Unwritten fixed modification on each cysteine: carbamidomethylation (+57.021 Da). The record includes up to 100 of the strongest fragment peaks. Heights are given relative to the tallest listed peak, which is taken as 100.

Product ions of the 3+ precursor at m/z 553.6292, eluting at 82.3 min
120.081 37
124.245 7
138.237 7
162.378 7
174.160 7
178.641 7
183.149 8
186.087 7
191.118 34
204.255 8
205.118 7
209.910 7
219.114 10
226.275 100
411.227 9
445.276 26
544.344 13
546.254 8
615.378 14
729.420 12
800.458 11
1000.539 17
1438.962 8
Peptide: AFETPLAEANAVAQVK (0.99)
Modifications: none
Formula: C74H119N19O24
Monoisotopic mass: 1657.8675 Da
Bonds covered: 8 of 15
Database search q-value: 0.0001
From protein: 60S ribosomal protein L13 (CHLRE_14g630100v5, A8IUV7)
Residues the ladder does not order: A1-F2, E3-P5, A7-E8, A13-K16
Fragment matches: 445.276 = y(4) | 544.344 = y(5) +V | 615.378 = y(6) +A | 729.420 = y(7) +N | 800.458 = y(8) +A | 1000.539 = y(10) +AE | 219.114 = b(2) +AF | 546.254 = b(5) +ETP | 191.118 = a(2) | 186.087 = internal AN | 120.081 = imm(F)

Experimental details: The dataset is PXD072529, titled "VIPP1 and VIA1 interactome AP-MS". The study covers Synechocystis sp. PCC 6803 and Chlamydomonas reinhardtii. Experimental condition: extract: co-immunoprecipitation eluate, in-gel trypsin digest. Peptides were generated by digestion with trypsin. The technique used to fragment the peptides was HCD.